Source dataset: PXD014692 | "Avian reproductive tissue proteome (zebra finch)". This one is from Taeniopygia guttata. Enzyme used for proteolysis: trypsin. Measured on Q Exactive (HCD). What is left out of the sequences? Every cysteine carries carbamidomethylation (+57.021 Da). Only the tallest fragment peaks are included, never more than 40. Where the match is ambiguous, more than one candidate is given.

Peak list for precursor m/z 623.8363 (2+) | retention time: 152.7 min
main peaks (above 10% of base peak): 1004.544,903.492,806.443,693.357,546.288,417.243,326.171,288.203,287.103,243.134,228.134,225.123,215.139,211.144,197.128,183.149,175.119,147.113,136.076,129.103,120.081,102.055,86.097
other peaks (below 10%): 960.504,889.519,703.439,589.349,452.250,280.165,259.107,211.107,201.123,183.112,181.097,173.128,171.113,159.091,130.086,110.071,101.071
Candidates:
1. ELTPLFEELR (99%)
Calculated mass: 1245.6605 Da; Matched intensity: 77%; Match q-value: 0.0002; Protein match: Ragulator complex protein LAMTOR3 (LAMTOR3, B5G0G8); Position in protein: 109-118; Observed mass: 1245.658 Da; Order not shown by the fragments: E1-L2
Peak annotations: imm. L/I 86.097, a1 102.055, imm. F 120.081, y1 175.119, internal PL-CO 183.149, internal PL 211.144, a2 215.139, b2-H2O 225.123, b2 243.134, y2 288.203, b3-H2O 326.171, y3 417.243, y7^2 452.250, y4 546.288, y5 693.357, y6 806.443, y7 903.492, y8 1004.544